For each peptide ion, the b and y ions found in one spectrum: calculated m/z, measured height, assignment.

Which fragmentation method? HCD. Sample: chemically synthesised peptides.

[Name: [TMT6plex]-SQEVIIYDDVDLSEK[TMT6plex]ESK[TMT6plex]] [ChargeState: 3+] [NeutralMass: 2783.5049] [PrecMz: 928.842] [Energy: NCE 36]
639.887 ... 100 y7²⁺
673.372 ... 79 b4
786.456 ... 78 b5
574.303 ... 65 b3
899.540 ... 54 b6
746.935 ... 40 y9²⁺
376.276 ... 31 y1
463.308 ... 29 y2
1292.657 ... 29 b9
475.308 ... 27 y4²⁺
804.448 ... 26 y10²⁺
1000.035 ... 23 y13²⁺
1056.578 ... 23 y14²⁺
1165.683 ... 23 y6
1177.630 ... 23 b8
943.493 ... 22 y12²⁺
592.350 ... 20 y3
1506.753 ... 20 b11
317.202 ... 19 b1
445.261 ... 16 b2
1062.603 ... 16 b7
583.345 ... 15 y6²⁺
697.401 ... 14 y8²⁺
949.608 ... 13 y4
1393.794 ... 12 y8
861.962 ... 11 y11²⁺
1078.651 ... 10 y5
1106.112 ... 9 y15²⁺
539.829 ... 7 y5²⁺
1097.088 ... 6 b15²⁺
1170.633 ... 5 y16²⁺
1391.726 ... 5 b10
1492.862 ... 5 y9
1607.889 ... 5 y10
1619.837 ... 5 b12
1722.916 ... 4 y11
1885.979 ... 4 y12
END

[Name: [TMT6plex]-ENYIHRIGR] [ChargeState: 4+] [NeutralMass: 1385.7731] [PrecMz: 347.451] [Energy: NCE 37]
319.696 ... 100 y5²⁺
473.256 ... 94 b2
359.213 ... 85 b1
345.224 ... 43 y3
376.238 ... 43 y6²⁺
175.119 ... 26 y1
636.319 ... 16 b3
232.140 ... 14 y2
251.166 ... 12 y4²⁺
213.466 ... 5 y5³⁺
457.770 ... 4 y7²⁺
501.326 ... 3 y4
END

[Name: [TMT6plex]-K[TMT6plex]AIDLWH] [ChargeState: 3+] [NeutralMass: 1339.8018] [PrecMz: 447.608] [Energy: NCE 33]
443.792 ... 100 b4²⁺
156.077 ... 65 y1
500.334 ... 25 b5²⁺
593.373 ... 5 b6²⁺
329.736 ... 4 b2²⁺
886.576 ... 4 b4
294.218 ... 3 b1²⁺
342.156 ... 3 y2
386.278 ... 3 b3²⁺
999.660 ... 3 b5
455.240 ... 1 y3
END

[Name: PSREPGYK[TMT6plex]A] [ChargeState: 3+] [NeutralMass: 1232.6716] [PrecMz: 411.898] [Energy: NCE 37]
568.817 ... 100 y8²⁺
447.313 ... 97 y2
624.310 ... 72 b6
470.236 ... 30 b4
235.622 ... 24 b4²⁺
667.398 ... 24 y4
764.450 ... 21 y5
610.376 ... 17 y3
341.193 ... 16 b3
312.659 ... 13 b6²⁺
382.729 ... 13 y5²⁺
525.301 ... 11 y7²⁺
284.148 ... 8 b5²⁺
572.819 ... 6 b8²⁺
893.493 ... 6 y6
787.373 ... 5 b7
185.092 ... 4 b2
END